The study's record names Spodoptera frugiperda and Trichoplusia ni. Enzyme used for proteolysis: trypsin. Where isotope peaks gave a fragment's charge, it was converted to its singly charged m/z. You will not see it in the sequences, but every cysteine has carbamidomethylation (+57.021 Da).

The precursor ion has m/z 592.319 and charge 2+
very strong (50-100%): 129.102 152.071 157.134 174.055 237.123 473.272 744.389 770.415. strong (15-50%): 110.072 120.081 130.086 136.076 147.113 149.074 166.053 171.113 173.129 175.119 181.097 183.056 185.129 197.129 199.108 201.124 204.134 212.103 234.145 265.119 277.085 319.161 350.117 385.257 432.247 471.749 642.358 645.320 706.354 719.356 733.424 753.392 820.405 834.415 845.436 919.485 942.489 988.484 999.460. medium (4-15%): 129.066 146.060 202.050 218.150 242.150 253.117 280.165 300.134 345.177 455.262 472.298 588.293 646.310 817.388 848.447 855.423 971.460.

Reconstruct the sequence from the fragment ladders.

The neutral mass calculated from the precursor m/z 592.319 and charge 2+ is 1182.623 Da.

The y-ion series, read from the C-terminus, with a start of 19.018 (water plus a proton):
y1 147.113: +128.095 = K
y2 218.150: +71.037 = A
y(n) 473.272: +255.122 = residues not identified by this step
y(n) 588.293: +115.021 = D
y(n) 645.320: +57.027 = G
y(n) 744.389: +99.069 = V
y(n) 845.436: +101.047 = T
y(n) 942.489: +97.053 = P
From the final y ion to the full peptide (MH+): 241.14 = a gap, perhaps L/I + Q

With a proton (1.007) as the starting point, the b ladder from the N-terminus reads:
b(n) 129.066: +128.059 = a gap, perhaps Q, or A + G
b(n) 242.150: +113.084 = L/I

These singly charged ions give only part of the sequence: [128.059 Da]LPTVGD[255.122 Da]AK. Each L may be isoleucine.

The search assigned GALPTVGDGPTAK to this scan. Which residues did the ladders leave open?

The gap of 128.059 is GA, calculated 128.059.
The gap of 255.122 is GPT, calculated 255.122.
Whole peptide: calculated 1182.624 Da, measured 1182.623.

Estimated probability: 99%
Peak annotations: 129.07: b(2); 129.10: y(1)-H2O; 130.09: y(1)-NH3; 147.11: y(1); 201.12: y(2)-NH3; 218.15: y(2); 242.15: b(3); 455.26: y(5)-H2O; 471.75: y(10)++; 473.27: y(5); 588.29: y(6); 645.32: y(7); 744.39: y(8); 845.44: y(9); 942.49: y(10)